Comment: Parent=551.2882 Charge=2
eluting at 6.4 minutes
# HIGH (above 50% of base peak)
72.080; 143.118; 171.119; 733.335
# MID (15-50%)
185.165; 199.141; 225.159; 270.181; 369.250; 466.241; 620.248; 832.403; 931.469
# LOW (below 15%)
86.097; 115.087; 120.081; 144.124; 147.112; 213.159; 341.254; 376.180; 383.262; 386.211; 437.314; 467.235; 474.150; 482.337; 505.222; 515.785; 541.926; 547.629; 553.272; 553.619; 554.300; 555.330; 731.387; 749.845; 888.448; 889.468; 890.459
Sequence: AVVVLDENDK
Est. probability: 80%
Alternative assignments: AVVVIDENDK (prob. 20%)
These differ only by I and L, which have the same mass.
Fragment ions for the leading candidate: V immonium at 72.080; L/I immonium at 86.097; a_2 at 143.118; y_1 at 147.112; internal VL-CO at 185.165; internal VL at 213.159; b_3 at 270.181; a_4 at 341.254; b_4 at 369.250; y_3 at 376.180; y_8++ at 466.241; b_5 at 482.337; y_4 at 505.222; y_5 at 620.248; y_6 at 733.335; y_7 at 832.403; y_8 at 931.469

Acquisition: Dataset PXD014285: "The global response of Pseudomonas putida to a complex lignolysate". This one is from Pseudomonas putida KT2440. Sample conditions: strain: KT2440; material: cell pellet; time: 10 hours. The proteins were cleaved with trypsin. Spectrometer: 6550 iFunnel Q-TOF LC/MS.